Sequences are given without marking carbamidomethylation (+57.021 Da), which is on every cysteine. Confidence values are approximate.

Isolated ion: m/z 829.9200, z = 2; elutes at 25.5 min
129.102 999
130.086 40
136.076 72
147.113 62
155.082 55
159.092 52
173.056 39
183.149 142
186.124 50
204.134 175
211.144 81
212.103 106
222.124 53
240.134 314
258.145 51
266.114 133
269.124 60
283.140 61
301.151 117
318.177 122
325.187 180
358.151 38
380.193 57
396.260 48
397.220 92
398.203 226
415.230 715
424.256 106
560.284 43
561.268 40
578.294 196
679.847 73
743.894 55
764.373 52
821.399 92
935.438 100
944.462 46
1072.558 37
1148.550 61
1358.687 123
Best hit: [Carbamyl]-EKPLNVNGWYPNGK
Chance of being right: 0.90
Next best: none close
PTMs: carbamylation on the N-terminus
Calculated mass: 1657.8213 Da
Precursor mass error: +2.5 ppm
Cleavages seen: 12 of 13
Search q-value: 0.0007
Measured neutral mass: 1657.825 Da
Peak labels:
129.102 999 y1-H2O
130.086 40 y1-NH3
136.076 72 Y immonium
147.113 62 y1
155.082 55 none
159.092 52 W immonium
173.056 39 b1
183.149 142 internal-PL-CO
186.124 50 y2-H2O
204.134 175 y2
211.144 81 internal-PL
212.103 106 internal-PN
222.124 53 none
240.134 314 none
258.145 51 none
266.114 133 none
269.124 60 internal-PNG
283.140 61 b2-H2O
301.151 117 b2
318.177 122 y3
325.187 180 internal-PLN
358.151 38 internal-NGW
380.193 57 b3-H2O
396.260 48 none
397.220 92 y4-H2O
398.203 226 b3
415.230 715 y4
424.256 106 internal-PLNV
560.284 43 none
561.268 40 y5-NH3
578.294 196 y5
679.847 73 y12²⁺
743.894 55 y13²⁺
764.373 52 y6
821.399 92 y7
935.438 100 y8
944.462 46 none
1072.558 37 none
1148.550 61 y10
1358.687 123 y12

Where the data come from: The proteins had been digested by trypsin. Instrument: Q Exactive, HCD.